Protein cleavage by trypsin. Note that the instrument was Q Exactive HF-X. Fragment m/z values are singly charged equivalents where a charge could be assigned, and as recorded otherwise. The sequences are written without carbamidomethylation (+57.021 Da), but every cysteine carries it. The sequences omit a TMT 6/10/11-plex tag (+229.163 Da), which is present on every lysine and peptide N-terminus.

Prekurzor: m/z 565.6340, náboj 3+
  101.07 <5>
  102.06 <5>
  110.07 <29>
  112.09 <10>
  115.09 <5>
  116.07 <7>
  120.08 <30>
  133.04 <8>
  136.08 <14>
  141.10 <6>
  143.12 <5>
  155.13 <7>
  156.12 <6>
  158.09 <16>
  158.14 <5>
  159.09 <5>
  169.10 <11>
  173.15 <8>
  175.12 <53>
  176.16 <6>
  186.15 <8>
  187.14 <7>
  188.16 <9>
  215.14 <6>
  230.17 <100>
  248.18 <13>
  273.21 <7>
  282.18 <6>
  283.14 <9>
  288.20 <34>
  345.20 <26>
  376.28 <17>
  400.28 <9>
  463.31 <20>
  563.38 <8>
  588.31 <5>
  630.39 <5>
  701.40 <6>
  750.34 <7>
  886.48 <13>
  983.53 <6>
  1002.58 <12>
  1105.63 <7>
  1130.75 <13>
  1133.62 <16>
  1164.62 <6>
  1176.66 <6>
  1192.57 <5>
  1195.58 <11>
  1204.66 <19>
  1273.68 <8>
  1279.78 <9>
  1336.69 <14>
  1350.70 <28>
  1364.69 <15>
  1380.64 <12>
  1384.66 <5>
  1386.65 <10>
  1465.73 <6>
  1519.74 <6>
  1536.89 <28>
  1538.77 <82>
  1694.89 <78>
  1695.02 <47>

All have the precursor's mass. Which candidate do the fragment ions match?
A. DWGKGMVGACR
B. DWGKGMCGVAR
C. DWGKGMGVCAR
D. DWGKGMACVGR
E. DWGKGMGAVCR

D, i.e. DWGKGMACVGR. b and y ions with a match: 7 for A, 7 for B, 7 for C, 9 for D and 7 for E.

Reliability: 99%
Fragment annotation: intact tag 230.17 | parent 1694.89 | y1 175.12 | y10 1350.70 | b1 345.20 | b7 1204.66 | b6 1133.62 | y1-17 158.09 | b8 1364.69 | a8 1336.69 | b5 1002.58 | immonium R-17 112.09 | immonium C(cam) 133.04 | y7 750.34 | a6 1105.63 | y9 1164.62 | a7 1176.66 | immonium W 159.09